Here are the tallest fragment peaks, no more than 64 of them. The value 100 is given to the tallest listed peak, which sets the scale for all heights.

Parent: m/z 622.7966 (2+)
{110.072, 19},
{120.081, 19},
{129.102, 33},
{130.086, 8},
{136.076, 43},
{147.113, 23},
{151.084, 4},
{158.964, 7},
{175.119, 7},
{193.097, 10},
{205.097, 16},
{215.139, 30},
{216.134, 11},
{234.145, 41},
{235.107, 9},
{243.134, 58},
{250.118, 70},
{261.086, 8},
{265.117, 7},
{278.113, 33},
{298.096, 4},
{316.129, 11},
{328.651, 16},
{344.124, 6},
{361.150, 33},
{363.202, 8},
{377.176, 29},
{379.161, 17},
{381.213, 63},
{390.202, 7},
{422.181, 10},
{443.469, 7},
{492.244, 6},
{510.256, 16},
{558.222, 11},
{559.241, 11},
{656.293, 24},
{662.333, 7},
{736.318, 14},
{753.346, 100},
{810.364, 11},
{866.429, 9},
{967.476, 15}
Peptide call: [Carbamidomethyl]-GYTLPPHC[Carbamidomethyl]SR (60%)
Observed mass: 1243.579 Da
Matched peaks: 175.12 (y1), 422.18 (y3), 559.24 (y4), 656.29 (y5), 328.65 (y5²⁺), 753.35 (y6), 377.18 (y6²⁺), 866.43 (y7), 967.48 (y8), 278.11 (b2), 379.16 (b3), 492.24 (b4), 736.32 (y6-NH3), 361.15 (b3-H2O), 250.12 (a2), 215.14 (int(TL)), 265.12 (int(YT)), 298.10 (int(HC[Carbamidomethyl])), 110.07 (imm(H)), 136.08 (imm(Y))

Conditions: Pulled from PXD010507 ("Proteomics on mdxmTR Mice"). The material is from Mus musculus. Sample details: strain: mdxmTR; material: skeletal muscle. Proteolysis: trypsin. Mass spectrometer used: Q Exactive.